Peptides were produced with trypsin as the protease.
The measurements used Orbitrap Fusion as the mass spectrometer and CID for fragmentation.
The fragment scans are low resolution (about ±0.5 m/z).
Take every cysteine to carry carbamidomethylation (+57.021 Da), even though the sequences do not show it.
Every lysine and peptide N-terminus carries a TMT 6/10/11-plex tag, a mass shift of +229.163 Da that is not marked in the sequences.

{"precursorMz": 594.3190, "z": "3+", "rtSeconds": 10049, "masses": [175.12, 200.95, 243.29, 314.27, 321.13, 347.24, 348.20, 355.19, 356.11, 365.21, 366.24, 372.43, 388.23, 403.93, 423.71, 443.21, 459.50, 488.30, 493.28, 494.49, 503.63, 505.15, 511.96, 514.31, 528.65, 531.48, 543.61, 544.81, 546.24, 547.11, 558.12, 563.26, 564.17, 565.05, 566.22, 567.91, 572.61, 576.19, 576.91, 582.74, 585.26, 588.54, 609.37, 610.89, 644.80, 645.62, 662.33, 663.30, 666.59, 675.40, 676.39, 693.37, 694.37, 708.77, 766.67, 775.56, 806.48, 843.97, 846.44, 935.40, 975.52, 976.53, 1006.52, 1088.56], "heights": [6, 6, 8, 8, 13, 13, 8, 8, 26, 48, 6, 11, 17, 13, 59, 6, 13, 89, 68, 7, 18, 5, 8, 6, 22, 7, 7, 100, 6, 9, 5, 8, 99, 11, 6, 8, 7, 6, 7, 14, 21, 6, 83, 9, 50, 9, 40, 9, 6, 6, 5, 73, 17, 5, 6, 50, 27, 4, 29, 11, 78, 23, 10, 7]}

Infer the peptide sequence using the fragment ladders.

The precursor has m/z 594.3190 and charge 3+, which gives a neutral mass of 1779.935 Da.

The y-ion series, read from the C-terminus, with a start of 19.018 (water plus a proton):
y1 175.12: +156.10 = R
y? 365.21: +190.09 = residues left unassigned
y? 493.28: +128.07 = Q
y? 564.17: +70.89 = A
y? 693.37: +129.20 = E
y? 806.48: +113.11 = L/I
y? 935.40: +128.92 = E
y? 1006.52: +71.12 = A
Remaining mass between the last y ion and MH+: 774.42 = residues left unassigned

Series: b; read from: N-terminus; start: a proton (1.007):
b? 662.33: +661.32 = residues left unassigned
b? 775.56: +113.23 = L/I
b? 846.44: +70.88 = A
b? 975.52: +129.08 = E
b? 1088.56: +113.04 = L/I

Result: [gap 661.32]LAELEAQ[gap 190.09]R, incomplete where a mass is shown. L is written for L/I.

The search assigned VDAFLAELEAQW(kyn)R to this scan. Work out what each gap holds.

661.32 Da is (tmt)-VDAF, whose residues add up to 661.364.
190.09 Da is W(kyn), whose residues add up to 190.074.
The peptide's calculated mass is 1779.936 Da.

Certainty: 90%
Peak assignments:
y1	175.12
y2-H2O or y5++	347.24
y2	365.21
y2 M+1	366.24
b5++	388.23
y6++	403.93
b6++	423.71
b7++	488.30
y3	493.28
y8++	503.63
b8++	544.81
y4-H2O	546.24
y4	564.17
y4 M+1	565.05
p-H2O+++	588.54
b9++	609.37
b10++	644.80
b4	662.33
b4 M+1	663.30
y5-H2O	675.40
y5	693.37
y5 M+1	694.37
b5	775.56
y6	806.48
b6	846.44
y7	935.40
b7	975.52
b7 M+1	976.53
y8	1006.52
b8	1088.56